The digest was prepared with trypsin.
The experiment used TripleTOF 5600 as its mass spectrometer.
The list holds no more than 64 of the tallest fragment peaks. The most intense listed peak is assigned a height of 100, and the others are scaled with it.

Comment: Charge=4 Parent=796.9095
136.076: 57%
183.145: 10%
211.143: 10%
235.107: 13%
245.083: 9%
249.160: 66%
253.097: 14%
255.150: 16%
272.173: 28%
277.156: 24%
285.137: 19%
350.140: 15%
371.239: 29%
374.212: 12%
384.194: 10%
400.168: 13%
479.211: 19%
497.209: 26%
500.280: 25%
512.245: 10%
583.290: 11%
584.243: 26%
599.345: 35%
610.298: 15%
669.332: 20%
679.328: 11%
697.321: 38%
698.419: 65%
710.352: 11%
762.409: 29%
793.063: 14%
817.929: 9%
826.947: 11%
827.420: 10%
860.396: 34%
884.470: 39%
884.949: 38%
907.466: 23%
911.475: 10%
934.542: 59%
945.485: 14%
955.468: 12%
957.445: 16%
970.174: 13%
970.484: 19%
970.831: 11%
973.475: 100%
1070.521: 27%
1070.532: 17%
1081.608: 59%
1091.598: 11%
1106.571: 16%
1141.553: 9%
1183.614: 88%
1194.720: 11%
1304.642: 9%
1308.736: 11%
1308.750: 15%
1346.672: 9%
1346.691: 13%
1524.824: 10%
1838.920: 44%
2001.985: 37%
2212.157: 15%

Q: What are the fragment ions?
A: 272.173 (y2), 371.239 (y3), 500.280 (y4), 599.345 (y5), 698.419 (y6), 934.542 (y8), 1081.608 (y9), 1194.720 (y10), 1308.736 (y11), 762.409 (y13^2), 826.947 (y14^2), 884.470 (y15^2), 1838.920 (y16), 2001.985 (y17), 2212.157 (y19), 1106.571 (y19^2), 970.174 (y25^3), 277.156 (b2), 860.396 (b7), 973.475 (b8), 1070.532 (b9), 1183.614 (b10), 1346.672 (b11), 255.150 (y2-NH3), 817.929 (y14-H2O^2), 911.475 (y16-NH3^2), 955.468 (b8-H2O), 249.160 (a2), 945.485 (a8), 211.143 (internal IP), 235.107 (internal YA), 497.209 (internal PFHD), 610.298 (internal PFHDI), 136.076 (immonium Y)

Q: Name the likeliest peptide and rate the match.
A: YISPFHDIPIYADESQNIFHVVVEVPR (0.99)